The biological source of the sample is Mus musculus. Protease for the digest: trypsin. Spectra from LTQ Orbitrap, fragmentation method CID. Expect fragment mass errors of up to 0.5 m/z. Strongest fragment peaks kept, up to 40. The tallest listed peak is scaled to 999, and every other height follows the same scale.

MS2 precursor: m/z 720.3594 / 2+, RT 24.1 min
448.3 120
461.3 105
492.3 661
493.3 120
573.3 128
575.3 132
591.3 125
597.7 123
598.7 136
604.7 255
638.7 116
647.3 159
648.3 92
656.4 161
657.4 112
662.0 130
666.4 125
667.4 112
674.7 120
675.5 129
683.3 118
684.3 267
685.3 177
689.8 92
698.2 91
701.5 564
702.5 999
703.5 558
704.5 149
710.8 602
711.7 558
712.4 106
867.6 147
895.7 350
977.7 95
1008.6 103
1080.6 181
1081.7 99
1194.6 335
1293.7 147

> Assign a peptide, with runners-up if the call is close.
AC(+57.02)AELH(+57.02)QNVNVK, probability 90%

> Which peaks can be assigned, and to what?
* 448.3 = y7^2
* 573.3 = y5
* 701.5 = y6
* 867.6 = b7
* 895.7 = y7
* 1008.6 = y8
* 1080.6 = b9
* 1081.7 = b9 isotope
* 1194.6 = b10
* 1293.7 = b11

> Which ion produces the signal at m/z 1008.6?
The ion observed at m/z 1008.6 is y8. It represents the last 8 residues (LHQNVNVK), charge 1+.

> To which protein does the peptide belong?
Vacuolar protein sorting-associated protein 35 (Vps35, Q9EQH3), residues 285 to 296.

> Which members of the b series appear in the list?
b7, b9, b10 and b11.